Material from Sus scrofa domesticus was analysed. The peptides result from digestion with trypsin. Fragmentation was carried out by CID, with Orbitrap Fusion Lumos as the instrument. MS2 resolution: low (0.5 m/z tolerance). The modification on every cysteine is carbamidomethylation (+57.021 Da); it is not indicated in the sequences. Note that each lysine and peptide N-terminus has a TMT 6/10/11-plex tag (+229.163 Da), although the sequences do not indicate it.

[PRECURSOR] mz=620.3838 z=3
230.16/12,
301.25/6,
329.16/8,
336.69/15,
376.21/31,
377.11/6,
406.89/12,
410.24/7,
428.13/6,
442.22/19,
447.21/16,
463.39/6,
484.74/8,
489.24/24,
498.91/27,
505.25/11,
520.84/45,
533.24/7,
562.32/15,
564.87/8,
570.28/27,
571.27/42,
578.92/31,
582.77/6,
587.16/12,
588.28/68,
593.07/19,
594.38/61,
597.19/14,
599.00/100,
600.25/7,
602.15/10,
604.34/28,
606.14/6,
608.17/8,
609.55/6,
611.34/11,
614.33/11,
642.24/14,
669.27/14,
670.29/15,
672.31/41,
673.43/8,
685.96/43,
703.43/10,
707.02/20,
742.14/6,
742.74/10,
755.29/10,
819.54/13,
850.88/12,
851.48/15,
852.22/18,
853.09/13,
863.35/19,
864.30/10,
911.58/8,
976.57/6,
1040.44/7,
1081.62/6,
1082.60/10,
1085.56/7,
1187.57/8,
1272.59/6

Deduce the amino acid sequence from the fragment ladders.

The precursor has m/z 620.3838 and charge 3+, which gives a neutral mass of 1858.130 Da.

We read the y series from the C-terminus, starting from water plus a proton (19.018):
y1 376.21: +357.19 = K(+229.16)
y2 489.24: +113.03 = L/I
y3 604.34: +115.10 = D
y4 703.43: +99.09 = V
y5 863.35: +159.92 = C(+57.02)
y6 976.57: +113.22 = L/I
y ion 1272.59: +296.02 = a gap of unknown composition
Mass difference, last y ion to MH+: 586.55 = K(+229.16) with the terminal +229.16

These steps get as far as K[gap 296.02]LCVDLK, leaving the gaps open. L = Leu or Ile.

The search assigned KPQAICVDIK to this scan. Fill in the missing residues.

The gap of 296.02 is PQA, calculated 296.148.
Total: 1858.132 Da calculated, 1858.130 Da from the precursor.

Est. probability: 0.99
Identified fragments:
y1	376.21
y1 13C	377.11
b3 2+	406.89
b4 2+	442.22
y2	489.24
b5 2+	498.91
b6 2+	578.92
b1 or y3-NH3	587.16
y8 2+	588.28
y3	604.34
precursor-H2O 3+	614.33
b8 2+	685.96
y4	703.43
b9 2+	742.74
y5	863.35
y5 13C	864.30
y6	976.57
y9	1272.59